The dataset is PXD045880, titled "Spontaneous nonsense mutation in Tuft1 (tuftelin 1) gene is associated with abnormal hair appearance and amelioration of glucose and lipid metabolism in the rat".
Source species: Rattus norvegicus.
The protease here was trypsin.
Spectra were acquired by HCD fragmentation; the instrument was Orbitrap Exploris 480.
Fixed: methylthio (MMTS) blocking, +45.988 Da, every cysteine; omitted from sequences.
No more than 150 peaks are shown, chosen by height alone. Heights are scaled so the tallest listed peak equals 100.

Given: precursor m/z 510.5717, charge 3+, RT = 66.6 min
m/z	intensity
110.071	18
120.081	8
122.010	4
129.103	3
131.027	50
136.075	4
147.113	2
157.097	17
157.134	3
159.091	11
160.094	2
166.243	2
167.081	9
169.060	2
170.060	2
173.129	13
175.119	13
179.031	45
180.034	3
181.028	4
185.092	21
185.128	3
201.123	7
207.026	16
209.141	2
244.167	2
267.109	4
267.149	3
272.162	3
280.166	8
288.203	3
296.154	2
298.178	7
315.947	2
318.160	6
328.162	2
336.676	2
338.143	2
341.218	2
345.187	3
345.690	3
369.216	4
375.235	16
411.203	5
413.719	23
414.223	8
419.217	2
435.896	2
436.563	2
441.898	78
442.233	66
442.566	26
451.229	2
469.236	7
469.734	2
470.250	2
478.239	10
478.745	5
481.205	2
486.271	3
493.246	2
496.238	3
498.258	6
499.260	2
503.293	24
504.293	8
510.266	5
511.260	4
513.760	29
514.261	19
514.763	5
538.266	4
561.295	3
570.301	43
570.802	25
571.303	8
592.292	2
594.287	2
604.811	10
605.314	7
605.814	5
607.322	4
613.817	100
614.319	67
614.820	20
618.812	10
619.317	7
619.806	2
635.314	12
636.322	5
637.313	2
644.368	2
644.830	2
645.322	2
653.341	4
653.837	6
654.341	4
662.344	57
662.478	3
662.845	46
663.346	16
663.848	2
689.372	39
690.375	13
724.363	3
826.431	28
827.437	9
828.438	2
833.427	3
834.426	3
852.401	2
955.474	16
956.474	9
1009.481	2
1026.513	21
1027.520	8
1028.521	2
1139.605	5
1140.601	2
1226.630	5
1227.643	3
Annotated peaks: y1 +R = 175.119, y2 +I = 288.203, y3 +S = 375.235, y4 +Q = 503.293, y5 +W = 689.372, y5++ = 345.187, y6 +H = 826.431, y6++ = 413.719, y7 +E = 955.474, y7++ = 478.239, y8 +A = 1026.513, y8++ = 513.760, y9 +L = 1139.605, y9++ = 570.301, y10 +S = 1226.630, y10++ = 613.817, y11++ +P = 662.344, y11+++ = 441.898, b2 +GC = 207.026, y4-NH3 = 486.271, y5-NH3++ = 336.676, y7-H2O++ = 469.236, y8-NH3 = 1009.481, y9-H2O++ = 561.295, y10-H2O++ = 604.811, y11-H2O++ = 653.341, a2 = 179.031, int(PS-CO) = 157.097, int(LA-CO) = 157.134, int(PS-H2O) = 167.081, int(SL-CO) = 173.129, int(PS) = 185.092, int(LA) = 185.128, int(SL) = 201.123, int(EH) = 267.109, int(SLA) = 272.162, int(PSL-H2O) = 280.166, int(PSL) = 298.178, int(PSLA) = 369.216, int(LAEH) = 451.229, int(PSLAE) = 498.258, int(PSLAEH) = 635.314, imm. H = 110.071, imm. W = 159.091, imm. W M+1 = 160.094, a2 M+1 = 180.034, y6++ M+1 = 414.223, y11+++ M+1 = 442.233, y11+++ M+2 = 442.566, y7-H2O++ M+1 = 469.734, y7++ M+1 = 478.745, int(PSLAE) M+1 = 499.260, y4 M+1 = 504.293, y8++ M+1 = 514.261, y8++ M+2 = 514.763, y9++ M+1 = 570.802, y9++ M+2 = 571.303, y10-H2O++ M+1 = 605.314, y10-H2O++ M+2 = 605.814, y10++ M+1 = 614.319, y10++ M+2 = 614.820, int(PSLAEH) M+1 = 636.322, y11++ M+1 = 662.845, y11++ M+2 = 663.346, y11++ M+3 = 663.848, y5 M+1 = 690.375, y6 M+1 = 827.437, y6 M+2 = 828.438, y7 M+1 = 956.474, y8 M+1 = 1027.520, y8 M+2 = 1028.521, y9 M+1 = 1140.601, y10 M+1 = 1227.643
Best match: GCPSLAEHWQSIR (prob. 99%)
Modifications: only the fixed ones; Elemental formula: C65H100N20O19S2; Precursor error: +1.2 ppm; Intensity explained: 85%; Backbone bonds with an ion: 11 of 12; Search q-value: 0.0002; Neutral mass: 1528.693 Da; Order not fixed by the main ion series: G1-C2